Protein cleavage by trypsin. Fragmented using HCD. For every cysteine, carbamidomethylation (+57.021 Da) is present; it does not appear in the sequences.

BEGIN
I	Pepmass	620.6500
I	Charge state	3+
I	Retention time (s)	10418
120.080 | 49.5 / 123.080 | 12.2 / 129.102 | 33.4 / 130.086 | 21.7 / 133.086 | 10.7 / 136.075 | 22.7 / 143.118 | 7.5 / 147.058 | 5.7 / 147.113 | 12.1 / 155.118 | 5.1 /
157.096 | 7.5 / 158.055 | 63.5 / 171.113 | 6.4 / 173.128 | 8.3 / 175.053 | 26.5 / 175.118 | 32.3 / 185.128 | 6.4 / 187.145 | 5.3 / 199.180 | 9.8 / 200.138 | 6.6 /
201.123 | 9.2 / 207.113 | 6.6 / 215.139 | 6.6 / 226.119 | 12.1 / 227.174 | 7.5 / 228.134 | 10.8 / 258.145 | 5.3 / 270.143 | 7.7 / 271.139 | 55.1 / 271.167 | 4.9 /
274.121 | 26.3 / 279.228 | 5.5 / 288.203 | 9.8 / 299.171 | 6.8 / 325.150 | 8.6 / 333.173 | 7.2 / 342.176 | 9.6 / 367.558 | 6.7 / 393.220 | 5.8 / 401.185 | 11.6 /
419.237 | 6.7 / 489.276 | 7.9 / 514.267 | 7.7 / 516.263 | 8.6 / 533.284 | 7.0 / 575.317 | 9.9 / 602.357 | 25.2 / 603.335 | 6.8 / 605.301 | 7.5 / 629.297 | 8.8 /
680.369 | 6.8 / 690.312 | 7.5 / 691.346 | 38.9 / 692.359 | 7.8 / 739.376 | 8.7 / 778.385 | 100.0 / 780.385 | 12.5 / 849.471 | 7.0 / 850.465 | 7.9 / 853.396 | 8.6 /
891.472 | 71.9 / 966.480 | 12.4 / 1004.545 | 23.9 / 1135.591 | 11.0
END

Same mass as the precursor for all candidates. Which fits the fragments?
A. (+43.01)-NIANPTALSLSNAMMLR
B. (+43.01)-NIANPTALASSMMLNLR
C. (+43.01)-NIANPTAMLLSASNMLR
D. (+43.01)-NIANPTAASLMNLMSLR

Candidate C. b and y ions that find a matching peak: 7 for A, 6 for B, 12 for C and 7 for D.

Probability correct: 99%
Marked peaks:
ion	m/z
b1	158.055
int LS-CO	173.128
y1	175.118
int IA	185.128
int LL-CO	199.180
int LS	201.123
int LL	227.174
int PTA	270.143
b2	271.139
y2	288.203
int IAN	299.171
b3-NH3	325.150
b3	342.176
int PTAM	401.185
y3	419.237
int PTAML	514.267
y4-NH3	516.263
y4	533.284
y6	691.346
y7	778.385
y8	891.472
y9	1004.545
y10	1135.591